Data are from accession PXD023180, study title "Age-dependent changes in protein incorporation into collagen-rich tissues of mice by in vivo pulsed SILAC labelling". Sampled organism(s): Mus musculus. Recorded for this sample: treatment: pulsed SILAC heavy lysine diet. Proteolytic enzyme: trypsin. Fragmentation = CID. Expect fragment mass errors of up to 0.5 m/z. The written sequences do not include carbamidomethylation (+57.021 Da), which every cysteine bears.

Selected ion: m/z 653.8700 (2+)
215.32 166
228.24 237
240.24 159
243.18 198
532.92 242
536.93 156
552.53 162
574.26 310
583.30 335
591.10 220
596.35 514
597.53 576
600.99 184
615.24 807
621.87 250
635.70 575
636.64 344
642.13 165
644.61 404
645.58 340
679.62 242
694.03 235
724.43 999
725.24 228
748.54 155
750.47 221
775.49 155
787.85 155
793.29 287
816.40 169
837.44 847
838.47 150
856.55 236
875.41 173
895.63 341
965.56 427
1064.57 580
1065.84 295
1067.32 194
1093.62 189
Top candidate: LEVQLQDLQSK(+6)
Confidence: 0.99
Monoisotopic mass: 1305.7236 Da; Precursor error: +1.4 ppm; Intensity explained: 45%; Bonds covered: 7 of 10; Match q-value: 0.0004; Protein match: Myosin-11 (Myh11, O08638); Protein's organism: Mus musculus; Precursor neutral mass: 1305.725 Da
Fragment annotation:
215.32 166 n/a
228.24 237 n/a
240.24 159 y2
243.18 198 b2
532.92 242 y9 2+
536.93 156 n/a
552.53 162 n/a
574.26 310 n/a
583.30 335 b5
591.10 220 n/a
596.35 514 y5
597.53 576 y10 2+
600.99 184 n/a
615.24 807 n/a
621.87 250 n/a
635.70 575 n/a
636.64 344 n/a
642.13 165 n/a
644.61 404 prec-H2O 2+
645.58 340 n/a
679.62 242 n/a
694.03 235 n/a
724.43 999 y6
725.24 228 y6 iso1
748.54 155 n/a
750.47 221 n/a
775.49 155 n/a
787.85 155 n/a
793.29 287 n/a
816.40 169 n/a
837.44 847 y7
838.47 150 y7 iso1
856.55 236 n/a
875.41 173 n/a
895.63 341 n/a
965.56 427 y8
1064.57 580 y9
1065.84 295 n/a
1067.32 194 n/a
1093.62 189 n/a